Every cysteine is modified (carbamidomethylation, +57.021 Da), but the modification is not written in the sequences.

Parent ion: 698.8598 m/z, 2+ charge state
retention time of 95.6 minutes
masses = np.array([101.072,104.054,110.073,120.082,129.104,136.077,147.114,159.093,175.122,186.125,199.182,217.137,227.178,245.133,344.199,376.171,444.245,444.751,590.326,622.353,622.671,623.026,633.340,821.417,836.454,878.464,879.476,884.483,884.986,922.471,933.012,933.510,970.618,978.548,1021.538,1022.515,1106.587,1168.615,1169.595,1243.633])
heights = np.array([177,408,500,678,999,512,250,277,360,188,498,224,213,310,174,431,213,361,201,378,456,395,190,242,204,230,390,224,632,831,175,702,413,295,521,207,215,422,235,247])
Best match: MPFVTEELFQR (99%)
Modifications: none; Monoisotopic mass: 1395.6857 Da; Precursor neutral mass: 1395.705 Da; Stretches of unproven order: E6-Q10
What each peak is:
175.122 → y1 +R
821.417 → y6
922.471 → y7 +T
1021.538 → y8 +V
1168.615 → y9 +F
633.340 → y10^2 +P
376.171 → b3 +MPF
344.199 → internal PFV
101.072 → imm. Q
104.054 → imm. M
120.082 → imm. F

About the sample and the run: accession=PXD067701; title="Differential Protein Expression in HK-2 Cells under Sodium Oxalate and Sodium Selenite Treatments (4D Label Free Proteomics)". The sample was taken from Homo sapiens. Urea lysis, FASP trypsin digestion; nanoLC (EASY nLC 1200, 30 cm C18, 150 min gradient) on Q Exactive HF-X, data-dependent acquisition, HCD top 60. Sample details: strain: HK-2; material: cells. Digestion enzyme: trypsin. Fragmentation method: HCD.